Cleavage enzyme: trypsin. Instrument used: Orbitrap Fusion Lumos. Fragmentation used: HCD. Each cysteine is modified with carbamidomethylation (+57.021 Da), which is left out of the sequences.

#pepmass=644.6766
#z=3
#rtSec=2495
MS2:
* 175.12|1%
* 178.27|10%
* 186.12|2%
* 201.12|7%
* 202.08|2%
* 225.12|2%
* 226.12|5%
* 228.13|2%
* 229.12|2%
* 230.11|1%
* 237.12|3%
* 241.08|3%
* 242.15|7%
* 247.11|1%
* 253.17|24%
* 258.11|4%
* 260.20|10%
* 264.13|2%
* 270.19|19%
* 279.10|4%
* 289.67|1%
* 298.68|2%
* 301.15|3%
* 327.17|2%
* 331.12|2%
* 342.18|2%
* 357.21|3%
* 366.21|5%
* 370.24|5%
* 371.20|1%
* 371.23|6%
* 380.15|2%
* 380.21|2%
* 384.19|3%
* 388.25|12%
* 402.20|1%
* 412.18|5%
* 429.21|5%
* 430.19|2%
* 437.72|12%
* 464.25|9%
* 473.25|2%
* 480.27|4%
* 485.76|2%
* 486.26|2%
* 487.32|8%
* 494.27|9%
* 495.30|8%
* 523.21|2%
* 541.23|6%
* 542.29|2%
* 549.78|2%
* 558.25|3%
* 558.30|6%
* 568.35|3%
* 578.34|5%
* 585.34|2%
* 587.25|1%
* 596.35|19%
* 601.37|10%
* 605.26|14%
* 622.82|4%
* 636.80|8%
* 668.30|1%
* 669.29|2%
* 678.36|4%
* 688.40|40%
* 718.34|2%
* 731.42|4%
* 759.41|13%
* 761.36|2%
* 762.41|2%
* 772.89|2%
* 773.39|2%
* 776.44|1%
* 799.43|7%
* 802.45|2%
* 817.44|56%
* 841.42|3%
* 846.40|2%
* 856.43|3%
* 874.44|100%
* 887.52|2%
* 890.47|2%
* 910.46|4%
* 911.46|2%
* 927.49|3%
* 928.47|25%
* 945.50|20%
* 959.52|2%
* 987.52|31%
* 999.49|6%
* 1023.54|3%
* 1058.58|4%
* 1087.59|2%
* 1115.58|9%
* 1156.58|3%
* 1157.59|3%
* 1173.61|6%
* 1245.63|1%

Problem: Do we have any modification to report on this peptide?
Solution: None.

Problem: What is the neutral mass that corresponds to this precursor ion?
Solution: Neutral mass: 1931.008 Da; formula: (m/z − 1.00728) × 3.

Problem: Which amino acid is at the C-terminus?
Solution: Residue: lysine (K).

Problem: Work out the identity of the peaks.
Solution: [(260.20, "y2"), (388.25, "y3"), (487.32, "y4"), (601.37, "y5"), (688.40, "y6"), (817.44, "y7"), (945.50, "y8"), (473.25, "y8++"), (1058.58, "y9"), (1173.61, "y10"), (270.19, "b2"), (495.30, "b4"), (596.35, "b5"), (298.68, "b5++"), (759.41, "b6"), (380.21, "b6++"), (874.44, "b7"), (437.72, "b7++"), (987.52, "b8"), (494.27, "b8++"), (1115.58, "b9"), (558.30, "b9++"), (622.82, "b10++"), (772.89, "b13++"), (370.24, "y3-H2O"), (371.23, "y3-NH3"), (799.43, "y7-H2O"), (927.49, "y8-H2O"), (928.47, "y8-NH3"), (464.25, "y8-H2O++"), (1156.58, "y10-NH3"), (253.17, "b2-NH3"), (175.12, "b3-H2O++"), (578.34, "b5-H2O"), (289.67, "b5-H2O++"), (371.20, "b6-H2O++"), (856.43, "b7-H2O"), (429.21, "b7-NH3++"), (485.76, "b8-NH3++"), (549.78, "b9-NH3++"), (568.35, "a5"), (731.42, "a6"), (959.52, "a8"), (1087.59, "a9"), (201.12, "int. DL-CO"), (202.08, "int. SN"), (226.12, "int. PQ"), (228.13, "int. VQ"), (229.12, "int. DL"), (230.11, "int. QT"), (242.15, "int. LQ"), (258.11, "int. QE"), (279.10, "int. YD"), (301.15, "int. SNV"), (327.17, "int. PQT"), (331.12, "int. ESN"), (342.18, "int. NVQ"), (380.15, "int. TYD"), (430.19, "int. ESNV"), (605.26, "int. PQTYD"), (718.34, "int. PQTYDL"), (486.26, "b8-NH3++ isotope"), (773.39, "b13++ isotope"), (1157.59, "y10-NH3 isotope")]

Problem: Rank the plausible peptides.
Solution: LRPQTYDLQESNVQLK
Match confidence: high, 99%
Not ruled out: none

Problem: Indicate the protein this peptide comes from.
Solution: Septin 8 (SEPT8, A9CB15, Papio anubis), residues 216 to 231; the same sequence is also encoded elsewhere (other genes: 1).

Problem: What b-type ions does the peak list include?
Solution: b2, b4, b5, b6, b7, b8, b9, b10 and b13.

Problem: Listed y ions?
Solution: y2, y3, y4, y5, y6, y7, y8, y9 and y10.